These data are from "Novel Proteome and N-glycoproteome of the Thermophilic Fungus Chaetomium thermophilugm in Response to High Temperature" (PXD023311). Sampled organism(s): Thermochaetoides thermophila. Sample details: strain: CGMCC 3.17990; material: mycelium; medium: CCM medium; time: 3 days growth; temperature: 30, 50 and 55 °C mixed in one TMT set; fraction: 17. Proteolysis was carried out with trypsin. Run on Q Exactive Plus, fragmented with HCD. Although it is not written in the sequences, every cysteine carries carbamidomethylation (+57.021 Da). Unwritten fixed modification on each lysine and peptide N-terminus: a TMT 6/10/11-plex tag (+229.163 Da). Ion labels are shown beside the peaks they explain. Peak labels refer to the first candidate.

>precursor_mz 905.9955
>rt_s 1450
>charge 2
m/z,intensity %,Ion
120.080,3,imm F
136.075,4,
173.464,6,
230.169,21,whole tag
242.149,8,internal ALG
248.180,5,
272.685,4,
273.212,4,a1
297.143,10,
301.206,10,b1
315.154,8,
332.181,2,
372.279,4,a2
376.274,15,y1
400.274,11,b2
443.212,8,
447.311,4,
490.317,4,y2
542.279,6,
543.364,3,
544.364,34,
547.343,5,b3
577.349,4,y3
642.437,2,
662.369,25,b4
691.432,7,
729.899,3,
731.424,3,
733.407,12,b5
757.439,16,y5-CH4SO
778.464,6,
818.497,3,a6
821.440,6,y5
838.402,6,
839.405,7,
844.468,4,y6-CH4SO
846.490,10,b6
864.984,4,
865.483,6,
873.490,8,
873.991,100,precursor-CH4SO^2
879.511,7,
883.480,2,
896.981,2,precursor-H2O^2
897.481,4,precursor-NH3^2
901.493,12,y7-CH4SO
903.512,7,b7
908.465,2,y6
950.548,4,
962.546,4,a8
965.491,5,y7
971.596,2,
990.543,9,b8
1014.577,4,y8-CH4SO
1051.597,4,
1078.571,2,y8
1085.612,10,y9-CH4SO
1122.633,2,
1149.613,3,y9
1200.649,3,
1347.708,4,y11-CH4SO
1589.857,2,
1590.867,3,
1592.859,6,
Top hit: AVFDALGSPM(ox)SNK
Match probability: 0.90
Runners-up: nothing close
Monoisotopic mass: 1809.9701 Da | Precursor mass error: +3.5 ppm | Matched intensity: 65% | From protein: Serine hydroxymethyltransferase (CTHT_0016310, G0S282) | Precursor neutral mass: 1809.976 Da | Stretches of unproven order: P9-M10